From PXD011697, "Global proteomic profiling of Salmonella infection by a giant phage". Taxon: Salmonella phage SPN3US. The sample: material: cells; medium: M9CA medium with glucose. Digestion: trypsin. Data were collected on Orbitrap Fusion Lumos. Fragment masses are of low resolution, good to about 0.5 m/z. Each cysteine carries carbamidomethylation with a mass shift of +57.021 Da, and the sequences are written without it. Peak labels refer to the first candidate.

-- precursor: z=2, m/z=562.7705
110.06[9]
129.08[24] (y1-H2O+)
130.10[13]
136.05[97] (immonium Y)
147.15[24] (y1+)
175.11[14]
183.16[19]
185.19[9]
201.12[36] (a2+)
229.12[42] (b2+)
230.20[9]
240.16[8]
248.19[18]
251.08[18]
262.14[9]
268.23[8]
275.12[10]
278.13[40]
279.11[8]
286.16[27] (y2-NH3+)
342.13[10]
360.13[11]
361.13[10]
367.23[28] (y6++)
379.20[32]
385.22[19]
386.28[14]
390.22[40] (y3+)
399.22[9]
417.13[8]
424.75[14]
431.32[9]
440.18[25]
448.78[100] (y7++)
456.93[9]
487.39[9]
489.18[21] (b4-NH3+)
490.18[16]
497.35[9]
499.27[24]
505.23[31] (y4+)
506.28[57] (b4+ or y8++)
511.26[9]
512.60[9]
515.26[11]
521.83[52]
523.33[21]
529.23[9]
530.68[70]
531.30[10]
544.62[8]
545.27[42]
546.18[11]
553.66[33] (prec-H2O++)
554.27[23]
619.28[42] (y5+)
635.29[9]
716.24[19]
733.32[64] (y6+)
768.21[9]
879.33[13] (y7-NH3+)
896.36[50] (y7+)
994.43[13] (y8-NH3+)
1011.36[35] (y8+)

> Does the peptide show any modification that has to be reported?
No, there is none to report.

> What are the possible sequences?
LDYNNDSRK (confidence 0.99)

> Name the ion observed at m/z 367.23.
The signal at m/z 367.23 is annotated y6++: the last 6 residues (NNDSRK), charge 2+.

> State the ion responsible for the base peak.
For m/z 448.78, the assignment is y7++: the last 7 residues (YNNDSRK), charge 2+.

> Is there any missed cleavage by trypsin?
Yes: after R8 (1 in all).